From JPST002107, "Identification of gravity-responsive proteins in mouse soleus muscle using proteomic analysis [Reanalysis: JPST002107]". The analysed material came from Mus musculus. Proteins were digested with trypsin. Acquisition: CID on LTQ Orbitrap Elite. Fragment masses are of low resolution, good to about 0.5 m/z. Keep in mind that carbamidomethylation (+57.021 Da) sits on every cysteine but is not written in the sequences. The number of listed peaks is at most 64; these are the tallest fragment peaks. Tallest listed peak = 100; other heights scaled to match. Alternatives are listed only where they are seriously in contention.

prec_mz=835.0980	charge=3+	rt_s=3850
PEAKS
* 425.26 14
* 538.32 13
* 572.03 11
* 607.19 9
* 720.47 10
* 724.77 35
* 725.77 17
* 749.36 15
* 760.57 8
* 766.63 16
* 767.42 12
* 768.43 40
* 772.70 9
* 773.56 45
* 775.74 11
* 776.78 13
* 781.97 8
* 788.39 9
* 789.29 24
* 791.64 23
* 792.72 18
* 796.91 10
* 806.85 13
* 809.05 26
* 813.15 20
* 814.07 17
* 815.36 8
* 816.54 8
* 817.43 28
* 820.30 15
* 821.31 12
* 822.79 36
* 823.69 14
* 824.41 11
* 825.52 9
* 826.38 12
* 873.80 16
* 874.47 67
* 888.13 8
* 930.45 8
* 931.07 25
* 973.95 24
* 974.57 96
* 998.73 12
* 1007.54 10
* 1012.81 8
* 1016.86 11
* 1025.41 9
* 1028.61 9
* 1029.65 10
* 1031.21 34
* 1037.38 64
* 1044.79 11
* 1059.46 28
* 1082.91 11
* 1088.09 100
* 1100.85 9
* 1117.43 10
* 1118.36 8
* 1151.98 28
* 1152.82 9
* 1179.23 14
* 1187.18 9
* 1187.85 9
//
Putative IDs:
- EAGAGGLSIAVEGPSKAEIAFEDR(+0.98)K, 45%
Fragment assignments:
425.26 b6-18
538.32 b7-18
724.77 y13(2+)
749.36 y6-17 or y22(3+)
768.43 y23(3+)
813.15 b18(2+)
874.47 y16(2+)
931.07 y17(2+)
974.57 y18(2+)
1031.21 y19(2+)
1059.46 y20(2+)
1088.09 y21(2+)
1100.85 b23(2+)
1187.85 y24(2+)